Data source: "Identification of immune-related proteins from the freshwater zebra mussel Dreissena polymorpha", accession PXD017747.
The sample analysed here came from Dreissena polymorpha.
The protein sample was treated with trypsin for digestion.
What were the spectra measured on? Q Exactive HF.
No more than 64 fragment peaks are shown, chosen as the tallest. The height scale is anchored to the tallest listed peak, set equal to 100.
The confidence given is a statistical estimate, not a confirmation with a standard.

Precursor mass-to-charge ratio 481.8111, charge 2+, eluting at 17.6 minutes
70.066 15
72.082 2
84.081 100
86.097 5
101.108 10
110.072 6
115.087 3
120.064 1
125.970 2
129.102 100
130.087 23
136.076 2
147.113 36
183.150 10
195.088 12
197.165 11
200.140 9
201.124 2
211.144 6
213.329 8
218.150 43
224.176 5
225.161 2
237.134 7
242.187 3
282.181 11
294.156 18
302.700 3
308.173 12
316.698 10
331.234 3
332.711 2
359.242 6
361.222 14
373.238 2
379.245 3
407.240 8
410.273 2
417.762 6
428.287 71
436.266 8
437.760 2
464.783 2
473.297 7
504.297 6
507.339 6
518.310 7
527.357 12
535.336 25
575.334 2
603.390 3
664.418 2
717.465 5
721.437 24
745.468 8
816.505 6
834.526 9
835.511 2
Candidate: KLGHVPIAK
Match confidence: very high
Modifications: none; Elemental formula: C45H79N13O10; Error: +0.4 ppm; Backbone bonds with an ion: 8 of 8; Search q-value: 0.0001
Peak labels:
147.113 y1
218.150 y2
331.234 y3
428.287 y4
527.357 y5
664.418 y6
332.711 y6++
721.437 y7
361.222 y7++
834.526 y8
417.762 y8++
242.187 b2
436.266 b4
535.336 b5
316.698 b6++
745.468 b7
373.238 b7++
816.505 b8
129.102 y1-H2O
130.087 y1-NH3
200.140 y2-H2O
201.124 y2-NH3
410.273 y4-H2O
224.176 b2-H2O
225.161 b2-NH3
282.181 b3-NH3
518.310 b5-NH3
101.108 a1
507.339 a5
473.297 parent-NH3++
183.150 internal-PI-CO
195.088 internal-GH
211.144 internal-PI
237.134 internal-HV
294.156 internal-GHV
308.173 internal-LGH
407.240 internal-LGHV
70.066 imm P
72.082 imm V
84.081 imm K-NH3
86.097 imm L/I
110.072 imm H